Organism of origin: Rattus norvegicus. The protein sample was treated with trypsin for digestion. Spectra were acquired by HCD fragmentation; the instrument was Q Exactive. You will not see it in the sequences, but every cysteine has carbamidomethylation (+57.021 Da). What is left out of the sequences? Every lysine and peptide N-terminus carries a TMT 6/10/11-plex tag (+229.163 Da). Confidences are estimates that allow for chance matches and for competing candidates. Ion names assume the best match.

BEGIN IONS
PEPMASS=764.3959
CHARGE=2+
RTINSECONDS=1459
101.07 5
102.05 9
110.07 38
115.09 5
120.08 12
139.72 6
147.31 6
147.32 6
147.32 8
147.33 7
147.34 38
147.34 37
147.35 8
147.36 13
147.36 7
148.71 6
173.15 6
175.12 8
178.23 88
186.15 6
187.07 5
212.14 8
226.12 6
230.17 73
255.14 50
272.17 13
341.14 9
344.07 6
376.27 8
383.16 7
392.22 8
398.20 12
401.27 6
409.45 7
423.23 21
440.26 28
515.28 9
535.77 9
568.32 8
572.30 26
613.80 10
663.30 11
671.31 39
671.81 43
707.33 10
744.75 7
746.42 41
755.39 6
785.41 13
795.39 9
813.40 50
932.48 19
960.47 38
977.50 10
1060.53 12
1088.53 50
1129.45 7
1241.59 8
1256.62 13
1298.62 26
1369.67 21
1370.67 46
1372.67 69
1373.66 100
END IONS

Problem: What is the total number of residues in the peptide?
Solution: 15 residues in total.

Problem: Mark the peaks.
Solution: 175.12 is y1 +R, 272.17 is y2 +P, 440.26 is y4 +PA, 568.32 is y5 +Q, 535.77 is y11^2+, 1241.59 is y14 +GGG, 515.28 is b5, 572.30 is b6 +G, 813.40 is b9 +PGS, 960.47 is b10 +F, 1088.53 is b11 +Q, 1256.62 is b13 +PA, 255.14 is y2-NH3, 423.23 is y4-NH3, 795.39 is b9-H2O, 785.41 is a9, 932.48 is a10, 1060.53 is a11, 755.39 is parent-H2O^2+, 101.07 is Imm-Q, 120.08 is Imm-F, 230.17 is whole tag

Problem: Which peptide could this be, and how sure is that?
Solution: GGGGGGPGSFQPAPR
Chance of being right: 99%
Other candidates: none in contention

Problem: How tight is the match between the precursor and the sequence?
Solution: m/z calculated: 764.3969. Resulting error: -1.3 ppm.